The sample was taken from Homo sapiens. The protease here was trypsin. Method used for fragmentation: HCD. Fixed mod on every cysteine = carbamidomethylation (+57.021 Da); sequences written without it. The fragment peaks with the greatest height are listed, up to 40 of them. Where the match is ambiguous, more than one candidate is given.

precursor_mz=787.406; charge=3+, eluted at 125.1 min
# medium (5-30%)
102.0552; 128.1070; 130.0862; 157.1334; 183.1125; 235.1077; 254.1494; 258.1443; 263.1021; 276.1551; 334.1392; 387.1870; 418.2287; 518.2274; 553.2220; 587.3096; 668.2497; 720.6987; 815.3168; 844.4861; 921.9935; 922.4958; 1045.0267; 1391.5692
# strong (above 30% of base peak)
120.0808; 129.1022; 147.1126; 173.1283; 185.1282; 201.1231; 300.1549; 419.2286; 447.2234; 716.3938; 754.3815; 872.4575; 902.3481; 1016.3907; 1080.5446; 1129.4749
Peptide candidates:
1. VTADMVKEALEEAEKAQVAAEK | confident, 99%
Modifications: none
Elemental formula: C100H170N26O37S
Matched intensity: 52%
Cleavages seen: 12 of 21
Residues the ladder does not order: K7-E11, E12-E14, A16-V18
Assignments: 147.11 [y1]; 276.16 [y2]; 418.23 [y4]; 716.39 [y7]; 844.49 [y8]; 587.31 [y11(2+)]; 872.46 [y16(2+)]; 921.99 [y17(2+)]; 1045.03 [y19(2+)]; 1080.54 [y20(2+)]; 720.70 [y20(3+)]; 754.38 [y21(3+)]; 201.12 [b2]; 387.19 [b4]; 518.23 [b5]; 129.10 [y1-18]; 130.09 [y1-17]; 258.14 [y2-18]; 183.11 [b2-18]; 254.15 [b3-18]; 173.13 [a2]; 102.06 [immonium E]; 922.50 [y17(2+) M+1]